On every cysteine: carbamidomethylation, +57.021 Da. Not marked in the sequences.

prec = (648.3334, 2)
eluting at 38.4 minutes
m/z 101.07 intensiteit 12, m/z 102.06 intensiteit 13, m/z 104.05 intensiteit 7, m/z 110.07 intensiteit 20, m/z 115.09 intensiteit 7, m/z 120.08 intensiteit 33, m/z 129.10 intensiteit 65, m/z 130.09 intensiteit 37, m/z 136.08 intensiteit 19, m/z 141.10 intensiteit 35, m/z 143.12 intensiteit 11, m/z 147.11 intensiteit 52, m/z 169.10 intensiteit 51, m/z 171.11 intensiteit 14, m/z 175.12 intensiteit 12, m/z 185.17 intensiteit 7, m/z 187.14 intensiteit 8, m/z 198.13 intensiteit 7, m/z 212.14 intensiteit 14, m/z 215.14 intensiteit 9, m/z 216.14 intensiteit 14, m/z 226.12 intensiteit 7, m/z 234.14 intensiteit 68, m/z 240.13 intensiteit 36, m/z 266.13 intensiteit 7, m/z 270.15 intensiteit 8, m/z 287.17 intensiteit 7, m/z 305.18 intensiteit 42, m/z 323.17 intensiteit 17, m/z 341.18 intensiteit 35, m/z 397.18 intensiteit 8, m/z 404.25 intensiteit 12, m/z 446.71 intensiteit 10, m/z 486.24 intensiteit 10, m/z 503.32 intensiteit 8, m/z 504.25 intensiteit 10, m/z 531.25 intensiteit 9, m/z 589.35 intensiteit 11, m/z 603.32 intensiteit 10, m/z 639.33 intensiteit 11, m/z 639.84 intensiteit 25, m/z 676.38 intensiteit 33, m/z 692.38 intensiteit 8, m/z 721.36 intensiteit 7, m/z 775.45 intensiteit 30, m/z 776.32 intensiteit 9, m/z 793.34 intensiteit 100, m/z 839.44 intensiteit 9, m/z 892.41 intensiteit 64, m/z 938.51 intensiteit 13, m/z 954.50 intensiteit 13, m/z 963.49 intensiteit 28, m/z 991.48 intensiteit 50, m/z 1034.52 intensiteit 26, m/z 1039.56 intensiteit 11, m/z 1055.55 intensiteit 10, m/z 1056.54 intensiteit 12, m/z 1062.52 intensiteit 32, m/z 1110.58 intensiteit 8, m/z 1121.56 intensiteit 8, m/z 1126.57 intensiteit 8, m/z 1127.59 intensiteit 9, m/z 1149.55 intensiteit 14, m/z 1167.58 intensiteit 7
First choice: RMGWFDVVASK, probability 99%
PTMs: none | Monoisotopic mass: 1294.6492 Da | Bonds covered: 6 of 10 | Stretches of unproven order: R1-W4, F5-D6
Matched peaks: {"y1": 147.11, "y2": 234.14, "y3": 305.18, "y4": 404.25, "y5": 503.32, "b4": 531.25, "b6": 793.34, "b6^2": 397.18, "b7": 892.41, "b7^2": 446.71, "b8": 991.48, "b9": 1062.52, "b10": 1149.55, "y1-H2O": 129.10, "y1-NH3": 130.09, "y2-H2O": 216.14, "y3-H2O": 287.17, "b6-NH3": 776.32, "a8": 963.49, "a9": 1034.52, "a10": 1121.56, "parent-H2O^2": 639.33, "internal-VA-CO": 143.12, "internal-VA": 171.11, "M immonium": 104.05, "F immonium": 120.08}

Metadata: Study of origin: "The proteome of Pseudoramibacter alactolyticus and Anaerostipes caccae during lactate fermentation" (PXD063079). The study's record names Anaerostipes caccae and Pseudoramibacter alactolyticus. Recorded for this sample: material: cells; time: mid-exponential phase. Peptides were generated by digestion with trypsin. Mass spectrometer: Q Exactive. Fragmentation method: HCD.